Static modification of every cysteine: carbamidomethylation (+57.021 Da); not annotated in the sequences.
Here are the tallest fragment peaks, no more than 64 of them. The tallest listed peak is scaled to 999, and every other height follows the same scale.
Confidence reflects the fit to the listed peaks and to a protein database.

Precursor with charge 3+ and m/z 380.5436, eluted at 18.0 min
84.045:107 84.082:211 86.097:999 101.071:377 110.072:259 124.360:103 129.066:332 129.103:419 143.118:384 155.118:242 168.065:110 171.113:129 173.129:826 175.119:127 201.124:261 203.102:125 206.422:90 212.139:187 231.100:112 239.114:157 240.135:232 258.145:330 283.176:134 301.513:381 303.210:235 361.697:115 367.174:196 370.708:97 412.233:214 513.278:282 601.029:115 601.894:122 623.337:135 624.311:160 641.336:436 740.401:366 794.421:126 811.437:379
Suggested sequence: AGSIAVQTHQK
Conf.: 0.99
Modified residues: none
Elemental formula: C48H82N16O16
Calculated mass: 1138.6095 Da
Precursor mass error: -0.4 ppm
Intensity explained: 76%
Measured neutral mass: 1138.609 Da
Order not shown by the fragments: A1-G2, S3-I4, H9-K11
Peak labels:
84.045 107 imm. Q-NH3
84.082 211 imm. K-NH3
86.097 999 imm. L/I
101.071 377 a2
110.072 259 imm. H
124.360 103 ?
129.066 332 b2
129.103 419 y1-H2O
143.118 384 internal AV-CO
155.118 242 ?
168.065 110 ?
171.113 129 internal AV
173.129 826 internal SI-CO
175.119 127 ?
201.124 261 internal SI
203.102 125 ?
206.422 90 ?
212.139 187 ?
231.100 112 ?
239.114 157 internal TH
240.135 232 ?
258.145 330 y2-NH3
283.176 134 ?
301.513 381 ?
303.210 235 ?
361.697 115 y6-H2O^2
367.174 196 internal QTH
370.708 97 y6^2
412.233 214 y3
513.278 282 y4
601.029 115 ?
601.894 122 ?
623.337 135 y5-H2O
624.311 160 y5-NH3
641.336 436 y5
740.401 366 y6
794.421 126 y7-NH3
811.437 379 y7

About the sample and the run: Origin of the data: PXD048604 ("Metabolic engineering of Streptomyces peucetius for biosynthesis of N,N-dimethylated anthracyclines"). The sample was prepared from Streptomyces peucetius subsp. caesius. The digesting enzyme was trypsin. MS/MS on Q Exactive HF, fragmentation by HCD.